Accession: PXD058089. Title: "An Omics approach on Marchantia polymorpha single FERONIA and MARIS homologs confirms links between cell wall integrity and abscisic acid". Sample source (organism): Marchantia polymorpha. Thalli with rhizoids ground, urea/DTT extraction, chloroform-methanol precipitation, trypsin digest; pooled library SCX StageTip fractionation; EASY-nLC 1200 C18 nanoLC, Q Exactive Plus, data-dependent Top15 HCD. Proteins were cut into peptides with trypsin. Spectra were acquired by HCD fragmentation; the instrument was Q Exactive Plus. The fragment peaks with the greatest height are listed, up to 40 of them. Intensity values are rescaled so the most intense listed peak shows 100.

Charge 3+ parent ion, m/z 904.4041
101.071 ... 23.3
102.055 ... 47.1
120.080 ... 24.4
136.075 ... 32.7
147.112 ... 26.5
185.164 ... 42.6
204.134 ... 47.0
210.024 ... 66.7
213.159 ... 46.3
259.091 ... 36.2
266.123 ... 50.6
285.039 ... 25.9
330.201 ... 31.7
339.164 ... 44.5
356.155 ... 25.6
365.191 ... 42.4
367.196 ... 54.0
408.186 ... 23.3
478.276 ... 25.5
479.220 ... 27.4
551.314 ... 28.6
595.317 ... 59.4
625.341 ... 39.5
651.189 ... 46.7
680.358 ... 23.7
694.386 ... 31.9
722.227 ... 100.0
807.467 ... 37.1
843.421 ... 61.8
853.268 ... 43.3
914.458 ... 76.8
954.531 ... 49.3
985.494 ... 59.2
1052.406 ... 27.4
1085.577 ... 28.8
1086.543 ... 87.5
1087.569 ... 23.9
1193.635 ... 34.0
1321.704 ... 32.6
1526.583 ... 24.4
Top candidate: VLMGDDYEESEEEVTAAYEALYGK - 0.99
PTMs: none; Molecular formula: C118H175N25O46S; Calculated mass: 2710.1844 Da; Error: +2.2 ppm; Share of listed intensity explained: 40%; Bond coverage: 11 of 23; Protein match: Small ribosomal subunit protein uS5c (AXG93_4346s1010, A0A176WU79); Location: 76-99; Protein's organism: Marchantia polymorpha; Residues the ladder does not order: V1-L2, M3-E13, A20-L21
Peak annotations: y10 1086.543, y8 914.458, y7 843.421, y9 985.494, y3 367.196, imm. E 102.055, y2 204.134, b2 213.159, a2 185.164, imm. Y 136.075, y5 551.314, y1 147.112, b13 1526.583, y6 680.358